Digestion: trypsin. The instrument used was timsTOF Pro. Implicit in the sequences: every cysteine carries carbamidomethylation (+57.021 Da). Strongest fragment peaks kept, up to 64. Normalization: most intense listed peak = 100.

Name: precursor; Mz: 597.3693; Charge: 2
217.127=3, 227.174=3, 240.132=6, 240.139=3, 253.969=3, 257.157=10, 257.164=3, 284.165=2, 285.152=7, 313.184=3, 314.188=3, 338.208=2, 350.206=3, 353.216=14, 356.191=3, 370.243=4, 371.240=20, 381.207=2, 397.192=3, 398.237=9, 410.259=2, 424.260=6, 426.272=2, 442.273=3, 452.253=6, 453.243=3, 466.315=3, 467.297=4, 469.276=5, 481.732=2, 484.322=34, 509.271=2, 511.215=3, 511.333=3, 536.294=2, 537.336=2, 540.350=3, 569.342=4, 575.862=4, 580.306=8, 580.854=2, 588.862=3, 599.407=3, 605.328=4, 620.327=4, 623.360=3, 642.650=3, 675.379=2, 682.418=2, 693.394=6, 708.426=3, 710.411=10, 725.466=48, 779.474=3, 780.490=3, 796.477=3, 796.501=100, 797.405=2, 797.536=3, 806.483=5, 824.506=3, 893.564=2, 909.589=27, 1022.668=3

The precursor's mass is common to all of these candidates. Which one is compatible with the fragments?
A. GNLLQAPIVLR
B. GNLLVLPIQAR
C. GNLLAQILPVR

Choice C (GNLLAQILPVR).

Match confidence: 98%
Ion assignments: {"internal LL": 227.174, "a3": 257.164, "b3": 285.152, "internal LAQ": 313.184, "a4": 370.243, "y3": 371.240, "b4-NH3": 381.207, "b4": 398.237, "internal LLAQ": 426.272, "b5-NH3": 452.253, "y4-H2O": 466.315, "y4-NH3": 467.297, "b5": 469.276, "y4": 484.322, "b6-NH3": 580.306, "precursor-NH3 2+": 588.862, "a7": 682.418, "b7-NH3": 693.394, "y6-NH3": 708.426, "b7": 710.411, "y6": 725.466, "y7-NH3": 779.474, "y7": 796.501, "b8-NH3": 806.483, "y8": 909.589, "y9": 1022.668}